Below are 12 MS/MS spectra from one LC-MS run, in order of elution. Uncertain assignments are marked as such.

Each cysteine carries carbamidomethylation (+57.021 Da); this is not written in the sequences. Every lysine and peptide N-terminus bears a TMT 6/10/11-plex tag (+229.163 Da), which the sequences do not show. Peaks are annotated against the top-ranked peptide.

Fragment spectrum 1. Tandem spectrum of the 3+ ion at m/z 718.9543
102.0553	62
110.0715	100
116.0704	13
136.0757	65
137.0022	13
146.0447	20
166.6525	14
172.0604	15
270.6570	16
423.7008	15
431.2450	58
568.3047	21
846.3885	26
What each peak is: 102.0553 = immonium E, 110.0715 = immonium H, 136.0757 = immonium Y, 423.7008 = b5++, 431.2450 = b2+, 568.3047 = b3+, 846.3885 = b5+
What it could be:
#1 SNHYDPEEDEEY[+79.9663]YR, 0.30
#2 SNHYDPEEDEEYY[+79.9663]R, 0.30
#3 other, 0.40
The peaks do not settle the modification site.

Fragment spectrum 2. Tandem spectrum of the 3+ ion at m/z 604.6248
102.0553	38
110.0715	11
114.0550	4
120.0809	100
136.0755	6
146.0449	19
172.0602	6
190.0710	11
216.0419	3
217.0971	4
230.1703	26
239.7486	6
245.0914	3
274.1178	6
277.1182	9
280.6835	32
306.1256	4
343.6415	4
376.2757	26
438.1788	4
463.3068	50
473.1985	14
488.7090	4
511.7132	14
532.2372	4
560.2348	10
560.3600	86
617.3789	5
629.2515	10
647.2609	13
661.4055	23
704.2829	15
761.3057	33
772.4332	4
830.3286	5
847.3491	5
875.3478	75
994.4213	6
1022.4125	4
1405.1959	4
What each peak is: 102.0553 = immonium E, 120.0809 = immonium F, 136.0755 = immonium Y, 216.0419 = immonium Y(ph), 230.1703 = whole tag, 277.1182 = FE internal, 280.6835 = y3++, 376.2757 = y1+, 463.3068 = y2+, 473.1985 = b1+, 532.2372 = a2+, 560.2348 = b2+, 560.3600 = y3+, 629.2515 = b3-H2O+, 647.2609 = b3+, 661.4055 = y4+, 704.2829 = b4+, 761.3057 = b5+, 772.4332 = y5-H2O+, 847.3491 = a6+, 875.3478 = b6+, 994.4213 = a7+, 1022.4125 = b7+
What it could be:
#1 Y[+79.9663]SSGGNFETPSK, 0.99
Elemental formula: C71[13C]8H121N16[15N]2O28P | Precursor mass error: -1.0 ppm | Protein's organism: Homo sapiens

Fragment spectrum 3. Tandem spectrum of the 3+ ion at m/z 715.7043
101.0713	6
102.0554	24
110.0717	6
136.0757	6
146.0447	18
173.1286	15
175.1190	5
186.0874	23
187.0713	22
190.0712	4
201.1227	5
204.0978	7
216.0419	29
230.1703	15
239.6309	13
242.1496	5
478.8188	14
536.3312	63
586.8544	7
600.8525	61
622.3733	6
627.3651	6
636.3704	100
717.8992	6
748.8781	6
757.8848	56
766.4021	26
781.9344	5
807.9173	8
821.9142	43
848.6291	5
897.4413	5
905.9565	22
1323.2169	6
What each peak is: 101.0713 = immonium Q, 102.0554 = immonium E, 136.0757 = immonium Y, 173.1286 = SL-CO internal, 186.0874 = y2-H2O+, 187.0713 = y2-NH3+, 201.1227 = SL internal, 204.0978 = y2+, 216.0419 = immonium Y(ph), 230.1703 = whole tag, 242.1496 = LQ internal, 478.8188 = b4++, 536.3312 = b5++, 600.8525 = b6++, 627.3651 = b7-H2O++, 636.3704 = b7++, 748.8781 = b8-H2O++, 757.8848 = b8++, 821.9142 = b9++, 905.9565 = b11-H2O++
What it could be:
#1 QKLQDEAY[+79.9663]QVSLQG, 0.95
Elemental formula: C85[13C]8H152N21[15N]2O32P | Precursor mass error: -0.5 ppm | Protein's organism: Homo sapiens

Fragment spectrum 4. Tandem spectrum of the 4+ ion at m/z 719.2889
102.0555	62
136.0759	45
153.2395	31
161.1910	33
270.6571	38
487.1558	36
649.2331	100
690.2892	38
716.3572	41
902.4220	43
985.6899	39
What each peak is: 102.0555 = immonium E, 136.0759 = immonium Y, 649.2331 = y5+, 716.3572 = b6+, 902.4220 = b8+
What it could be:
#1 MGPSGGEGMEPERRDS[+79.9663]QDGSSY[+79.9663]R, 0.50
#2 other, 0.50

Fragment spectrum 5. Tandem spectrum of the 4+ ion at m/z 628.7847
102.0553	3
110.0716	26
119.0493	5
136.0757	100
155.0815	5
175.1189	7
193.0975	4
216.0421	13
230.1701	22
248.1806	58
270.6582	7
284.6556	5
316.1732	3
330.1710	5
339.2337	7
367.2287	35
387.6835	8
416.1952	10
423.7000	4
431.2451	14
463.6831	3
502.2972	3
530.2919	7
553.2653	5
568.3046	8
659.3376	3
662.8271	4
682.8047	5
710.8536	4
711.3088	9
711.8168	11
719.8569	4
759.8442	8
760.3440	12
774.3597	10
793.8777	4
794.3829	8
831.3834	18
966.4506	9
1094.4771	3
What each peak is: 102.0553 = immonium E, 110.0716 = immonium H, 136.0757 = immonium Y, 216.0421 = immonium Y(ph), 230.1701 = whole tag, 284.6556 = b3++, 431.2451 = b2+, 463.6831 = b5++, 568.3046 = b3+, 793.8777 = y10++
What it could be:
#1 SNHY[+79.9663]DPEEDEEYYRK, 0.40
#2 SNHYDPEEDEEYY[+79.9663]RK, 0.10
#3 SNHYDPEEDEEY[+79.9663]YRK, 0.05
#4 other, 0.45
The peaks do not settle the modification site.

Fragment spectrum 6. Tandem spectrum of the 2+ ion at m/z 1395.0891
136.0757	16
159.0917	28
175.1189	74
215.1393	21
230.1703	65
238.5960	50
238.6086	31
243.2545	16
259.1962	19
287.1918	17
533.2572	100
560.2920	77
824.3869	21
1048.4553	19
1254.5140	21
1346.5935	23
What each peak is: 136.0757 = immonium Y, 159.0917 = immonium W, 175.1189 = y1+, 230.1703 = whole tag, 259.1962 = a1+, 287.1918 = b1+, 533.2572 = b3+, 560.2920 = y4+, 824.3869 = b6+
What it could be:
#1 GMDSGFAGGEDEIY[+79.9663]NVYDQAWR, 0.35
#2 GMDSGFAGGEDEIYNVY[+79.9663]DQAWR, 0.25
#3 other, 0.40
The peaks do not settle the modification site.

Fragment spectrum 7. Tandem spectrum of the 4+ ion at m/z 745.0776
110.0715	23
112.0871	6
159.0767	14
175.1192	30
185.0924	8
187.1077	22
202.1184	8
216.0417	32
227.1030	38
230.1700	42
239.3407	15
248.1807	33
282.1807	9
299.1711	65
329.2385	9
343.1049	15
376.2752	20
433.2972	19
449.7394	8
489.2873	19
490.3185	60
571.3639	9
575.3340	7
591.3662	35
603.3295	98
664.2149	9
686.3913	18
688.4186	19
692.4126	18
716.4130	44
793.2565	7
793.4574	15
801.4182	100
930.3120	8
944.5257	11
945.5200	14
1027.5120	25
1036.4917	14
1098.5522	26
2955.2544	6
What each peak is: 110.0715 = immonium H, 112.0871 = immonium R-NH3, 175.1192 = y1+, 216.0417 = immonium Y(ph), 230.1700 = whole tag, 489.2873 = b3+, 575.3340 = a4+, 603.3295 = b4+, 664.2149 = y4+, 688.4186 = a5+, 716.4130 = b5+, 793.2565 = y5+, 930.3120 = y6+, 944.5257 = b7+
What it could be:
#1 TASNIIDVSAADSQGMEQHEY[+79.9663]MDR, 0.90
Elemental formula: C116[13C]4H191N33[15N]O48PS2 | Precursor mass error: -0.7 ppm | Protein's organism: Homo sapiens

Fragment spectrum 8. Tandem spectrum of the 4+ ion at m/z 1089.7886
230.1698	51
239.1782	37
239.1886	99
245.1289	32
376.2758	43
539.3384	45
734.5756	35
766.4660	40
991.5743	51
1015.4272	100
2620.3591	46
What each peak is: 230.1698 = whole tag, 245.1289 = PF internal, 376.2758 = y1+, 539.3384 = y2+, 766.4660 = y5+, 991.5743 = y8+, 1015.4272 = b7+
What it could be:
#1 GEGLY[+79.9663]ADPY[+79.9663]GLLHEGRLSLAAAAGDPFAYPGAGGLYK, 0.25
#2 GEGLY[+79.9663]ADPYGLLHEGRLSLAAAAGDPFAY[+79.9663]PGAGGLYK, 0.25
#3 GEGLY[+79.9663]ADPYGLLHEGRLS[+79.9663]LAAAAGDPFAYPGAGGLYK, 0.05
#4 other, 0.45
The peaks do not settle the modification site.

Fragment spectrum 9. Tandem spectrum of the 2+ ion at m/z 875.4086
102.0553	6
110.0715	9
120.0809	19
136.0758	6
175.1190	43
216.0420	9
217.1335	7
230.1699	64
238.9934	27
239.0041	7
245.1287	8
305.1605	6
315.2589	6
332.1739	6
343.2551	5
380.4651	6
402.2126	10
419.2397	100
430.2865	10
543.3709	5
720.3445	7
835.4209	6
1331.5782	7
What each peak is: 102.0553 = immonium E, 120.0809 = immonium F, 136.0758 = immonium Y, 175.1190 = y1+, 216.0420 = immonium Y(ph), 217.1335 = PF-CO internal, 230.1699 = whole tag, 245.1287 = PF internal, 305.1605 = y2-NH3+, 315.2589 = a1+, 343.2551 = b1+, 402.2126 = y3-NH3+, 419.2397 = y3+, 430.2865 = b2+, 543.3709 = b3+, 720.3445 = y5+, 1331.5782 = b8+
What it could be:
#1 LSIY[+79.9663]EDWDPFR, 0.99
Elemental formula: C76[13C]4H114N16[15N]O25P | Precursor mass error: +0.7 ppm | Protein's organism: Homo sapiens

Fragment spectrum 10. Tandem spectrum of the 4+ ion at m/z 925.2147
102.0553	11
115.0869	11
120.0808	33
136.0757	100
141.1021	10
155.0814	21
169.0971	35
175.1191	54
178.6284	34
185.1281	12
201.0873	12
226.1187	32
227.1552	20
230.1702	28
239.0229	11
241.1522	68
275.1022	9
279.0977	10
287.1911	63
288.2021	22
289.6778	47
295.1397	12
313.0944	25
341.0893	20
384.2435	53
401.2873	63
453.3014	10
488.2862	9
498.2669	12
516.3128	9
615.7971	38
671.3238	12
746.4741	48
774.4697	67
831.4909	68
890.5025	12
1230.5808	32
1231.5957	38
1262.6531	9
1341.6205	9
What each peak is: 102.0553 = immonium E, 120.0808 = immonium F, 136.0757 = immonium Y, 141.1021 = PA-CO internal, 155.0814 = GP internal, 169.0971 = PA internal, 175.1191 = y1+, 185.1281 = LA internal, 201.0873 = AE internal, 226.1187 = QP internal, 230.1702 = whole tag, 279.0977 = YD internal, 287.1911 = b1+, 288.2021 = y2+, 313.0944 = PY[+79.9663]-CO internal, 341.0893 = PY[+79.9663] internal, 384.2435 = b2+, 401.2873 = y3+, 453.3014 = a3+, 488.2862 = PPPPV internal, 516.3128 = y4+, 615.7971 = y10++, 746.4741 = a6+, 774.4697 = b6+, 831.4909 = b7+, 890.5025 = y8+, 1230.5808 = y10+, 1341.6205 = y11-NH3+
What it could be:
#1 GPPPPVGPAGSGYSGGLALAEYDQPY[+79.9663]GGFLDILR, 0.90
Elemental formula: C164[13C]4H251N39[15N]O52P | Precursor mass error: +6.2 ppm | Protein's organism: Homo sapiens

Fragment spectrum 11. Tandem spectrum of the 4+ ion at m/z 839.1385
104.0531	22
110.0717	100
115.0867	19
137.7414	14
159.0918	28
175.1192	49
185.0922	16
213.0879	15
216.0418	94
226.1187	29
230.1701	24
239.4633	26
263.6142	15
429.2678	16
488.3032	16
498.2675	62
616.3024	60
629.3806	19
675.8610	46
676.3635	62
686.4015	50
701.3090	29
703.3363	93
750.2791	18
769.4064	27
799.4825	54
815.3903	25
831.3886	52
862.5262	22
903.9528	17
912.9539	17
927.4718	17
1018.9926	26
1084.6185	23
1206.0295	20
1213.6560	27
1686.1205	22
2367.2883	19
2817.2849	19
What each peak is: 104.0531 = immonium M, 110.0717 = immonium H, 159.0918 = immonium W, 175.1192 = y1+, 185.0922 = SP internal, 213.0879 = DP internal, 216.0418 = immonium Y(ph), 226.1187 = PQ internal, 230.1701 = whole tag, 429.2678 = b2+, 488.3032 = a3+, 616.3024 = y5+, 629.3806 = b4+, 675.8610 = b11++, 676.3635 = b11++ isotope, 686.4015 = b5+, 703.3363 = y6+, 799.4825 = b6+, 831.3886 = y7+, 903.9528 = b15-NH3++, 1084.6185 = b9+, 1213.6560 = b10+, 2817.2849 = b23-H2O+
What it could be:
#1 AQSLGLLGDEHWATDPDMY[+79.9663]LQSPQSER, 0.85
#2 other, 0.15
Elemental formula: C139[13C]4H219N37[15N]O51PS | Precursor mass error: -0.8 ppm | Protein's organism: Homo sapiens

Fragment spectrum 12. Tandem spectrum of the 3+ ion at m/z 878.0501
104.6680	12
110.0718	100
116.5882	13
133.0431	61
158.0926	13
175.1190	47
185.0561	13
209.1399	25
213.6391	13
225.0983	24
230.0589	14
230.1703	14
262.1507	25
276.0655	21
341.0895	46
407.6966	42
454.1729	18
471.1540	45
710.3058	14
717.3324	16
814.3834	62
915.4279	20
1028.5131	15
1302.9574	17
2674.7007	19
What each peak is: 110.0718 = immonium H, 133.0431 = immonium C(cam), 158.0926 = y1-NH3+, 175.1190 = y1+, 225.0983 = HS internal, 230.1703 = whole tag, 407.6966 = y7++, 717.3324 = y6+, 814.3834 = y7+
What it could be:
#1 S[+79.9663]EPSGS[+79.9663]PPAPAHSRAPCPGDLR, 0.20
#2 SEPS[+79.9663]GS[+79.9663]PPAPAHSRAPCPGDLR, 0.15
#3 S[+79.9663]EPSGSPPAPAHS[+79.9663]RAPCPGDLR, 0.10
#4 S[+79.9663]EPS[+79.9663]GSPPAPAHSRAPCPGDLR, 0.05
#5 other, 0.50
The peaks do not settle the modification site.

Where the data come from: Sample species: Homo sapiens. Tryptic digestion, phosphotyrosine immunoprecipitation followed by IMAC enrichment; label-free LC-MS/MS on a Q Exactive. The sample was digested using trypsin. Mass spectrometer: Q Exactive. Fragmentation method: HCD.